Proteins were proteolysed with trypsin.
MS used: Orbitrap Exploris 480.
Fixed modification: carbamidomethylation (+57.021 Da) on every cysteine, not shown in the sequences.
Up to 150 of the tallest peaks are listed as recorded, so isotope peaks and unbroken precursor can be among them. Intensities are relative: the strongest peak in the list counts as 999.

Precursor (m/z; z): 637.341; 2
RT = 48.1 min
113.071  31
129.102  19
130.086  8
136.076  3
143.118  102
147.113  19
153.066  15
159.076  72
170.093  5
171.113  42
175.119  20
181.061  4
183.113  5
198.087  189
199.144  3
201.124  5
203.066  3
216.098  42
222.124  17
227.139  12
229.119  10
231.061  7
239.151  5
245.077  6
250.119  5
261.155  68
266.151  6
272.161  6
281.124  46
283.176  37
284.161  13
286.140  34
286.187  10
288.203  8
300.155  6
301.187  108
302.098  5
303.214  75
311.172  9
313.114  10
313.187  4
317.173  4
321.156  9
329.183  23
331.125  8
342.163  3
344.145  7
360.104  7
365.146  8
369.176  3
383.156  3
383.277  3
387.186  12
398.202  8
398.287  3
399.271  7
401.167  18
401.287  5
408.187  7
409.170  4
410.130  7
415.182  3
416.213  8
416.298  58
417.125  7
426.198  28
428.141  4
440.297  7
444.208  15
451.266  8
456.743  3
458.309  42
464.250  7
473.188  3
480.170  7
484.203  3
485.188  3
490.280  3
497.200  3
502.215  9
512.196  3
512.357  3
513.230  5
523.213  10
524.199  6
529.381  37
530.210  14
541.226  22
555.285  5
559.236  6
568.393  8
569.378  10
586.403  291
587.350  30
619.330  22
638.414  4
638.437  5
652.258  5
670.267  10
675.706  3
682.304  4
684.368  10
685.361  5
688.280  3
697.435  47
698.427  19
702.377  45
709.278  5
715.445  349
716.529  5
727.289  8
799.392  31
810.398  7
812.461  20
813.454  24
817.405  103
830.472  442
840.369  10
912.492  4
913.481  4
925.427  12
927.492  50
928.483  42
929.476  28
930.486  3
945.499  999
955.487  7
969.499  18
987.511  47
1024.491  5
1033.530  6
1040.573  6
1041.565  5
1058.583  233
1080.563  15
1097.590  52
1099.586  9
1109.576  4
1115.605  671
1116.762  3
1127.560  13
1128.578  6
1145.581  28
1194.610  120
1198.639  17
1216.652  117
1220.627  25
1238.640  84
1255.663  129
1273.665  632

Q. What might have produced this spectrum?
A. GTGLDDEGLIRK, probability 0.99

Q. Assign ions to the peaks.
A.
mz,ion
147.113,y1 +K
303.214,y2 +R
416.298,y3 +I
529.381,y4 +L
586.403,y5 +G
715.445,y6 +E
830.472,y7 +D
945.499,y8 +D
1058.583,y9 +L
1115.605,y10 +G
1216.652,y11 +T
159.076,b2 +GT
216.098,b3 +G
329.183,b4 +L
444.208,b5 +D
559.236,b6 +D
688.280,b7 +E
1127.560,b11
129.102,y1-H2O
130.086,y1-NH3
286.187,y2-NH3
398.287,y3-H2O
399.271,y3-NH3
512.357,y4-NH3
569.378,y5-NH3
697.435,y6-H2O
812.461,y7-H2O
927.492,y8-H2O
464.250,y8-H2O 2+
1040.573,y9-H2O
1097.590,y10-H2O
1198.639,y11-H2O
198.087,b3-H2O
311.172,b4-H2O
426.198,b5-H2O
541.226,b6-H2O
670.267,b7-H2O
727.289,b8-H2O
840.369,b9-H2O
555.285,b11-H2O 2+
301.187,a4
416.213,a5
143.118,internal-GL-CO
171.113,internal-GL
201.124,internal-LD-CO
203.066,internal-DD-CO
229.119,internal-LD
231.061,internal-DD
245.077,internal-DE
272.161,internal-TGL
286.140,internal-GLD
300.155,internal-EGL
302.098,internal-DEG
344.145,internal-LDD
360.104,internal-DDE
383.277,internal-LIR
387.186,internal-TGLD
401.167,internal-GLDD
415.182,internal-DEGL
417.125,internal-DDEG
440.297,internal-GLIR
473.188,internal-LDDE

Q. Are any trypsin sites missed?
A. The enzyme failed to cut after R11, giving a count of 1.